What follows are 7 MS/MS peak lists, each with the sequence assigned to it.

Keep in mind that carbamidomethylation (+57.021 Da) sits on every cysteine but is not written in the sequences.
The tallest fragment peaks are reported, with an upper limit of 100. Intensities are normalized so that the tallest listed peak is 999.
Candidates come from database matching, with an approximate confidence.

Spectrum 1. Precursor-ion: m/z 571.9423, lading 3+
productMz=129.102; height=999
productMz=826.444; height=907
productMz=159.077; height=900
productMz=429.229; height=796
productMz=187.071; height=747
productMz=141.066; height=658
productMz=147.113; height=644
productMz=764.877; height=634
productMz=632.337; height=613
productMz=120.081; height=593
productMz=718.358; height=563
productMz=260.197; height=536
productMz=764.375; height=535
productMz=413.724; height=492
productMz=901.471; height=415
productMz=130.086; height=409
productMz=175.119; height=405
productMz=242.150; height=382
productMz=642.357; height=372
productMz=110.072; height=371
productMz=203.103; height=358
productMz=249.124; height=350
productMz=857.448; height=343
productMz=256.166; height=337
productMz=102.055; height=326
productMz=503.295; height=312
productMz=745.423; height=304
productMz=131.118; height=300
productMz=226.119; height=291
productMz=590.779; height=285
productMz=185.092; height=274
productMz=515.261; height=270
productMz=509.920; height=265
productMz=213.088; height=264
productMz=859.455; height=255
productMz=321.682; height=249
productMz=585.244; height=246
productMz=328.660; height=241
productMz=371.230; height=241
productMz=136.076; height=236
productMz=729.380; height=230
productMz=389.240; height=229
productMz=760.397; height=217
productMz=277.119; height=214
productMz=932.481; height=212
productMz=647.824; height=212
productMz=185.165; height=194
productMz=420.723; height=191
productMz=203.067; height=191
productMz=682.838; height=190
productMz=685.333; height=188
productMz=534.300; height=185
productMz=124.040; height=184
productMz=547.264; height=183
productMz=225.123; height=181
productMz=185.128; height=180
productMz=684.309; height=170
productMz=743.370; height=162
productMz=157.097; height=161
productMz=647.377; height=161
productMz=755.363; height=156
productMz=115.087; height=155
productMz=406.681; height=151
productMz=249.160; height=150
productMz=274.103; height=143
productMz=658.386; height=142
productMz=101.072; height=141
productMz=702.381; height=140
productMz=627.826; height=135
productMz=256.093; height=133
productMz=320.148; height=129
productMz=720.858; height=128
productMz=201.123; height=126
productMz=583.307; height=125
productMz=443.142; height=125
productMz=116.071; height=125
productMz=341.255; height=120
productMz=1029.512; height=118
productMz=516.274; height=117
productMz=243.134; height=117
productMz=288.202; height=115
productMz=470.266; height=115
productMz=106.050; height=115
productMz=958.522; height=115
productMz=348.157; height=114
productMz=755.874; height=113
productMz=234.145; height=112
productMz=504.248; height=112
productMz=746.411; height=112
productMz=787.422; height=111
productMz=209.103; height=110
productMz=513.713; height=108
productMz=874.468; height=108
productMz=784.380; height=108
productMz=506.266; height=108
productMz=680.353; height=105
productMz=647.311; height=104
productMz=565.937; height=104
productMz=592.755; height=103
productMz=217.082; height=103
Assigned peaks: 147.113: y1+, 260.197: y2+, 389.240: y3+, 745.423: y6+, 874.468: y7+, 506.266: y8++, 627.826: y10++, 720.858: y12++, 764.375: y13++, 509.920: y13+++, 187.071: b2+, 274.103: b3+, 513.713: b10++, 129.102: y1-H2O+, 130.086: y1-NH3+, 371.230: y3-H2O+, 755.363: y13-H2O++, 256.093: b3-H2O+, 159.077: a2+, 565.937: prec-H2O+++, 102.055: imm E, 110.072: imm H, 764.877: y13++ M+1
Best candidate: GESADKDHEGWIELK - 99%
Backbone bonds with an ion: 10 of 14
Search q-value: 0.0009
Order not shown by the fragments: G1-E2, A4-D5, K6-D7, W11-I12

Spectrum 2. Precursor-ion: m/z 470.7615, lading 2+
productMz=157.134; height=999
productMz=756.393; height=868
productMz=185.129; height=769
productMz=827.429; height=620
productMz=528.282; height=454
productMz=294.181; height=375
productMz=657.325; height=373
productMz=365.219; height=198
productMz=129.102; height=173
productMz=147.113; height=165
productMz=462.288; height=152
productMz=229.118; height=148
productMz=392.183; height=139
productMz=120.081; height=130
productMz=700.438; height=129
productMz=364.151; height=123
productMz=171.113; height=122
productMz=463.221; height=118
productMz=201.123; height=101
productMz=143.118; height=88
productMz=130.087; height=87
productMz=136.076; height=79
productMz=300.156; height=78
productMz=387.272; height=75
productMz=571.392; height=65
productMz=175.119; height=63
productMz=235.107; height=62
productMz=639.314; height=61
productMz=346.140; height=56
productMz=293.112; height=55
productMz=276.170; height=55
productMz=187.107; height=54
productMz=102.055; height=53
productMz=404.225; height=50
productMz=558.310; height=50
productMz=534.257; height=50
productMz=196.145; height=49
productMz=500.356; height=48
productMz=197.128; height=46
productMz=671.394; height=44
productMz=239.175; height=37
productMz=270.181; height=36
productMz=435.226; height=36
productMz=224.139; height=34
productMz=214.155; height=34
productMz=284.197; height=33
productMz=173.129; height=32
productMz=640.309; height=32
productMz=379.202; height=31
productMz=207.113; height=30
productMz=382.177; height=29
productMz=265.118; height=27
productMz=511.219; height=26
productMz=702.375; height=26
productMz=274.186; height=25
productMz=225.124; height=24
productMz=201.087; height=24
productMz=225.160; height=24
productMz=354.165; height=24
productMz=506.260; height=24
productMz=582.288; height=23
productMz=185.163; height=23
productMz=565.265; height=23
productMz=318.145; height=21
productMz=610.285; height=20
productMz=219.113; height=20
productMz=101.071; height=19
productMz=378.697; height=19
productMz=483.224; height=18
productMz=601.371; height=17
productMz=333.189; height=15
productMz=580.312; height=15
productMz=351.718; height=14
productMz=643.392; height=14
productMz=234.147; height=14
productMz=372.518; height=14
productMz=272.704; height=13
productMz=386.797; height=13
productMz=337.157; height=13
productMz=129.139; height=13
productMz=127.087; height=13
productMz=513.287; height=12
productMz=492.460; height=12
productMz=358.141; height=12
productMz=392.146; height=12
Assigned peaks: 147.113: y1+, 294.181: y2+, 365.219: y3+, 528.282: y4+, 657.325: y5+, 756.393: y6+, 378.697: y6++, 827.429: y7+, 185.129: b2+, 284.197: b3+, 129.102: y1-H2O+, 130.087: y1-NH3+, 276.170: y2-H2O+, 639.314: y5-H2O+, 157.134: a2+, 143.118: internal AV-CO, 171.113: internal AV, 201.123: internal VE-CO, 207.113: internal YA-CO, 219.113: internal AF, 229.118: internal VE, 235.107: internal YA, 265.118: internal EY-CO, 293.112: internal EY, 300.156: internal AVE, 346.140: internal EYA-H2O, 364.151: internal EYA, 382.177: internal YAF, 392.183: internal VEY, 463.221: internal AVEY, 511.219: internal EYAF, 102.055: imm E, 120.081: imm F, 136.076: imm Y
Best candidate: LAVEYAFK - 99%
Backbone bonds with an ion: 7 of 7
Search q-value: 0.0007
Order not shown by the fragments: none

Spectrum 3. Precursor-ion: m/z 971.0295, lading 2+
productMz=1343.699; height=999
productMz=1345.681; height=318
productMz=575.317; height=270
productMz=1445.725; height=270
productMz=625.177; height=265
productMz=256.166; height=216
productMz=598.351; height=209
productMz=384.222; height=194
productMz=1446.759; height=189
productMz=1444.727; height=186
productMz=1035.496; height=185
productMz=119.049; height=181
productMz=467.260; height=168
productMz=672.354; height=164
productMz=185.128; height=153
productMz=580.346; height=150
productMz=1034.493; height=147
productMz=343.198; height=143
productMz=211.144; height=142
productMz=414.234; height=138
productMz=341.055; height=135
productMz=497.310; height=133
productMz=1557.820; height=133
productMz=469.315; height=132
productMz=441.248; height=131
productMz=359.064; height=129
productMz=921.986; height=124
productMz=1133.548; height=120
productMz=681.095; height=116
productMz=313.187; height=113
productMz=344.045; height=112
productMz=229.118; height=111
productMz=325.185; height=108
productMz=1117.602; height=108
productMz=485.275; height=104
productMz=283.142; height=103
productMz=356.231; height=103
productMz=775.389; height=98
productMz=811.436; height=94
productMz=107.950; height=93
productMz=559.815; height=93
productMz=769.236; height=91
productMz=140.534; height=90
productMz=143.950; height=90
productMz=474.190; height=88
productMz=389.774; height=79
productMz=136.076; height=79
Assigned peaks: 775.389: y7+, 1034.493: y9+, 1133.548: y10+, 1343.699: y12+, 672.354: y12++, 1444.727: y13+, 1557.820: y14+, 185.128: b2+, 256.166: b3+, 384.222: b5+, 497.310: b6+, 598.351: b7+, 580.346: b7-H2O+, 469.315: a6+, 313.187: internal LAAG, 343.198: internal AGLT, 1035.496: y9+ M+1, 1445.725: y13+ M+1
Best candidate: ALAAGLTPIVCVGETLAER - 90%
Backbone bonds with an ion: 8 of 18
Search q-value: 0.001
Order not shown by the fragments: A1-L2, A4-G5, P8-I9, C11-V12, G13-R19

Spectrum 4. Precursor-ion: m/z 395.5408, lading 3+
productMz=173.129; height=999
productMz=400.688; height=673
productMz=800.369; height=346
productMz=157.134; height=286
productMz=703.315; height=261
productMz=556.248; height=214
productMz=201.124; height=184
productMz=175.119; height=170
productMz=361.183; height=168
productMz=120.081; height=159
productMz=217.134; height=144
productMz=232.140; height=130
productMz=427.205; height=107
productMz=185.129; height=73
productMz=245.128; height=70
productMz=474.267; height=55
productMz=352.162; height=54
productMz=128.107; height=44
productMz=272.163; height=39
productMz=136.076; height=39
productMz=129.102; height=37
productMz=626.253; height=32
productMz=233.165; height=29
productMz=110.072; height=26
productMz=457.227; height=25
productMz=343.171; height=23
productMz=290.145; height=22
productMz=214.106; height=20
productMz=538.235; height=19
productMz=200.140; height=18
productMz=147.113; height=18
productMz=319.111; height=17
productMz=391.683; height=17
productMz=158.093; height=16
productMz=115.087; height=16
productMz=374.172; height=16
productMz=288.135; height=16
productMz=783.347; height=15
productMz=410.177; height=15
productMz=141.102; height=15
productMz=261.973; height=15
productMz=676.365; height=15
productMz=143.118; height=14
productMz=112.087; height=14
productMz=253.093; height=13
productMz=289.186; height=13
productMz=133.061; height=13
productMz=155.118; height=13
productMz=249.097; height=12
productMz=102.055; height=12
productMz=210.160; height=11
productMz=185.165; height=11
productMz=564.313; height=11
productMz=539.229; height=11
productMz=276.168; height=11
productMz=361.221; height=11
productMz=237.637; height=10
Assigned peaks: 175.119: y1+, 290.145: y2+, 427.205: y3+, 214.106: y3++, 556.248: y4+, 703.315: y5+, 352.162: y5++, 800.369: y6+, 400.688: y6++, 457.227: y7++, 201.124: b2+, 272.163: b3+, 158.093: y1-NH3+, 410.177: y3-NH3+, 538.235: y4-H2O+, 783.347: y6-NH3+, 391.683: y6-H2O++, 173.129: a2+, 157.134: internal LA-CO, 185.129: internal LA, 217.134: internal PF-CO, 245.128: internal PF, 253.093: internal HD, 374.172: internal PFE, 626.253: internal PFEHD, 102.055: imm E, 110.072: imm H, 112.087: imm R-NH3, 120.081: imm F
Best candidate: SLAIPFEHDR - 99%
Backbone bonds with an ion: 8 of 9
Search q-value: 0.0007
Order not shown by the fragments: S1-L2

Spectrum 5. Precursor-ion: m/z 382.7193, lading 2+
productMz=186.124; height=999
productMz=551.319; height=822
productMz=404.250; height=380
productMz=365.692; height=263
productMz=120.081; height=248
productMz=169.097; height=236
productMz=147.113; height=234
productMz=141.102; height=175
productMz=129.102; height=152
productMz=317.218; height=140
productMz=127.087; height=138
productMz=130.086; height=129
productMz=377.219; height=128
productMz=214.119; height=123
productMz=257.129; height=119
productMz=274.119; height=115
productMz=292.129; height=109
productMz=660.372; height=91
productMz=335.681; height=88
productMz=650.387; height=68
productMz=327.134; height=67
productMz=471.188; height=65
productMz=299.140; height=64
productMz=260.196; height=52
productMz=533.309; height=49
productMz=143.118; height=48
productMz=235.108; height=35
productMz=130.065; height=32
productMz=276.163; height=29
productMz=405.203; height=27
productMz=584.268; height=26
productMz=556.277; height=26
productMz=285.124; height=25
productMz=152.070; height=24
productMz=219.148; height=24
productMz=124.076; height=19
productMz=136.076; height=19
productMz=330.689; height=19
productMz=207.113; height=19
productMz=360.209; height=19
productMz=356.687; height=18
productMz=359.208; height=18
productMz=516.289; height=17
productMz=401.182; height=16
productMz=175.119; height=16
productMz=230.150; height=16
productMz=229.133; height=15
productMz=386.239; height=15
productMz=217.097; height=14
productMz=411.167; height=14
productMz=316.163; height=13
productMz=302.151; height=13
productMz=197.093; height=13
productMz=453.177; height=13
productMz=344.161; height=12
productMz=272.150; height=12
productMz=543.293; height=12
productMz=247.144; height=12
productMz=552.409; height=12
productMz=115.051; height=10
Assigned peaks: 147.113: y1+, 260.196: y2+, 317.218: y3+, 404.250: y4+, 551.319: y5+, 276.163: y5++, 650.387: y6+, 214.119: b2+, 129.102: y1-H2O+, 130.086: y1-NH3+, 386.239: y4-H2O+, 533.309: y5-H2O+, 197.093: b2-NH3+, 344.161: b3-NH3+, 186.124: a2+, 207.113: internal FS-CO, 217.097: internal FS-H2O, 219.148: internal VF-CO, 235.108: internal FS, 247.144: internal VF, 274.119: internal FSG-H2O, 292.129: internal FSG, 120.081: imm F
Best candidate: NVFSGIK - 99%
Backbone bonds with an ion: 6 of 6
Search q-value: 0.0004
Order not shown by the fragments: none

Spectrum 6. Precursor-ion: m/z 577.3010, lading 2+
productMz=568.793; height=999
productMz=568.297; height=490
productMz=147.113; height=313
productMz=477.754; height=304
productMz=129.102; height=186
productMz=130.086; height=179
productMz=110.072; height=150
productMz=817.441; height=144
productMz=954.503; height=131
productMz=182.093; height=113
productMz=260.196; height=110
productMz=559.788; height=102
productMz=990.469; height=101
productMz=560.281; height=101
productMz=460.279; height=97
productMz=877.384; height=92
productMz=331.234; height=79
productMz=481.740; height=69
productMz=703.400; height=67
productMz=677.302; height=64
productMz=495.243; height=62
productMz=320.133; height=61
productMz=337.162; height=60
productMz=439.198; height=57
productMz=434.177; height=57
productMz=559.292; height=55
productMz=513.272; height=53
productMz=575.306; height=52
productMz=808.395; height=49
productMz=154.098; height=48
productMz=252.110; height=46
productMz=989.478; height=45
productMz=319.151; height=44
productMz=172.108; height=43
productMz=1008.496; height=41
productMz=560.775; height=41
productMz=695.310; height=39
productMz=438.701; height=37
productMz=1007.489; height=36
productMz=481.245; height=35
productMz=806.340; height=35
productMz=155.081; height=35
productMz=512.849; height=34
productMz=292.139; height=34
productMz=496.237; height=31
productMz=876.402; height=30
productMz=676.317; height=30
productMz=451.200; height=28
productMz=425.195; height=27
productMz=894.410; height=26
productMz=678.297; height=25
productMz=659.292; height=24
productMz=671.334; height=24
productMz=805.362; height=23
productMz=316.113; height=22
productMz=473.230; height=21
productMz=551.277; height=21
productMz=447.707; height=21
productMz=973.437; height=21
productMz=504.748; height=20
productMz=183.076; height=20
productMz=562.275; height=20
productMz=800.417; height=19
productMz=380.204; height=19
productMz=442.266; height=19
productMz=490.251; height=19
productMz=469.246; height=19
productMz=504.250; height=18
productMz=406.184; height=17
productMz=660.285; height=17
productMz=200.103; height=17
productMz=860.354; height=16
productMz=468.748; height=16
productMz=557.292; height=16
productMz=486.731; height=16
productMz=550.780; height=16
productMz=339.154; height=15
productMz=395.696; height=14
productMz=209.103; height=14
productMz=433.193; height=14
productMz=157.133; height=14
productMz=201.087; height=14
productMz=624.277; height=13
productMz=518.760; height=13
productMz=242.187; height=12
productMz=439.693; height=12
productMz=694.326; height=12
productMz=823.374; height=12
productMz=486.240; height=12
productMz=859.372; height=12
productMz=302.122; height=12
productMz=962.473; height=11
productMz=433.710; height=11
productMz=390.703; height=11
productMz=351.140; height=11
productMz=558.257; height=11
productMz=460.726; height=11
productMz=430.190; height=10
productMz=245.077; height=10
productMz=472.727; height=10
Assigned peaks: 147.113: y1+, 260.196: y2+, 331.234: y3+, 460.279: y4+, 575.306: y5+, 703.400: y6+, 817.441: y7+, 954.503: y8+, 477.754: y8++, 513.272: y9++, 200.103: b2+, 337.162: b3+, 451.200: b4+, 694.326: b6+, 823.374: b7+, 894.410: b8+, 447.707: b8++, 1007.489: b9+, 504.250: b9++, 129.102: y1-H2O+, 130.086: y1-NH3+, 242.187: y2-H2O+, 442.266: y4-H2O+, 557.292: y5-H2O+, 800.417: y7-NH3+, 468.748: y8-H2O++, 469.246: y8-NH3++, 182.093: b2-H2O+, 183.076: b2-NH3+, 319.151: b3-H2O+, 320.133: b3-NH3+, 433.193: b4-H2O+, 434.177: b4-NH3+, 562.275: b5-NH3+, 676.317: b6-H2O+, 677.302: b6-NH3+, 339.154: b6-NH3++, 805.362: b7-H2O+, 806.340: b7-NH3+, 876.402: b8-H2O+, 877.384: b8-NH3+, 438.701: b8-H2O++, 439.198: b8-NH3++, 989.478: b9-H2O+, 990.469: b9-NH3+, 495.243: b9-H2O++, 172.108: a2+, 568.297: prec-H2O++, 568.793: prec-NH3++, 201.087: internal EA, 209.103: internal AH, 245.077: internal DE, 252.110: internal HN, 316.113: internal DEA, 380.204: internal HNK, 110.072: imm H, 504.748: b9++ M+1, 1008.496: b9+ M+1
Best candidate: QAHNKDEALK - 99%
Backbone bonds with an ion: 9 of 9
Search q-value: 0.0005
Order not shown by the fragments: none

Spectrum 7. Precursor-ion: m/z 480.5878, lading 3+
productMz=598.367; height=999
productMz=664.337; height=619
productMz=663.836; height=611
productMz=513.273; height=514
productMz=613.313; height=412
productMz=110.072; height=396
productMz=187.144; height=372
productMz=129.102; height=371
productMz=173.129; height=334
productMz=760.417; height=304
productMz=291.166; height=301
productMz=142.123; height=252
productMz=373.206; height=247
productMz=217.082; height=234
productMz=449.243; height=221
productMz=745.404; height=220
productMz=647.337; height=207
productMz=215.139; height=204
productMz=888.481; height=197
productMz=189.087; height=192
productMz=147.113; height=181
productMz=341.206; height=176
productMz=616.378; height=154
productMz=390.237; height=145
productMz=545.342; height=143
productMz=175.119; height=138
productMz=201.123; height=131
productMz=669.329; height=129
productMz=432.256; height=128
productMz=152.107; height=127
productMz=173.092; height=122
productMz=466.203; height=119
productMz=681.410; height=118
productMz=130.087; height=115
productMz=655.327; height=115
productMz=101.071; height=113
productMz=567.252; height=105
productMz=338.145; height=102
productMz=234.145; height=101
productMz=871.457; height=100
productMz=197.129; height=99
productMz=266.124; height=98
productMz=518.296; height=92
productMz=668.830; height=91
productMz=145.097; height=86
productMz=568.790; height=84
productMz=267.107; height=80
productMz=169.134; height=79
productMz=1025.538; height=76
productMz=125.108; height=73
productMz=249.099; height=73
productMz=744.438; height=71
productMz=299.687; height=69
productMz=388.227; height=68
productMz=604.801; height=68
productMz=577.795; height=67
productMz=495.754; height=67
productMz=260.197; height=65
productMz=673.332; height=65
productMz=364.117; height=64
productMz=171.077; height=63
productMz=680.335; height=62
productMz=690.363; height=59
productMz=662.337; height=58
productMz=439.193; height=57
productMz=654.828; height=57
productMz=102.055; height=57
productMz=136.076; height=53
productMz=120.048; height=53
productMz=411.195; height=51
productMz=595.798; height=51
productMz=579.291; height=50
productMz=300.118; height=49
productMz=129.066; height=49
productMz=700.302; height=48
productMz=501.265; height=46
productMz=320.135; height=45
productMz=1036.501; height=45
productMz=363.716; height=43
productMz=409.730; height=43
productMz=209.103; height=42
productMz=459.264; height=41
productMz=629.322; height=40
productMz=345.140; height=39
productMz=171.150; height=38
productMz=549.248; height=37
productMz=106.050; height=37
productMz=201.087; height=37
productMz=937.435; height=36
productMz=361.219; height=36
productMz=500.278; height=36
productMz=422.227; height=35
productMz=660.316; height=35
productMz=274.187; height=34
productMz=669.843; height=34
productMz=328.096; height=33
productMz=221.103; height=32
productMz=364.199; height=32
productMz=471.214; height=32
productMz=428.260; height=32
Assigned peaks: 147.113: y1+, 234.145: y2+, 291.166: y3+, 390.237: y4+, 518.296: y5+, 647.337: y6+, 760.417: y7+, 888.481: y8+, 1025.538: y9+, 513.273: y9++, 577.795: y10++, 613.313: y11++, 663.836: y12++, 215.139: b2+, 680.335: b6+, 129.102: y1-H2O+, 130.087: y1-NH3+, 373.206: y4-NH3+, 500.278: y5-H2O+, 501.265: y5-NH3+, 629.322: y6-H2O+, 871.457: y8-NH3+, 568.790: y10-H2O++, 604.801: y11-NH3++, 654.828: y12-H2O++, 655.327: y12-NH3++, 197.129: b2-H2O+, 187.144: a2+, 145.097: internal TA-CO, 173.092: internal TA, 201.087: internal AE, 249.099: internal EH-H2O, 266.124: internal HQ, 267.107: internal EH, 320.135: internal AEH-H2O, 338.145: internal AEH, 439.193: internal TAEH, 466.203: internal AEHQ, 101.071: imm Q, 102.055: imm E, 110.072: imm H, 664.337: y12++ M+1
Best candidate: LTAEHQIEQVGSK - 99%
Backbone bonds with an ion: 12 of 12
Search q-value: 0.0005
Order not shown by the fragments: none

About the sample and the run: Organisms in this study: Homo sapiens and Burkholderia thailandensis. Enzyme: trypsin. Note that the instrument was Q Exactive.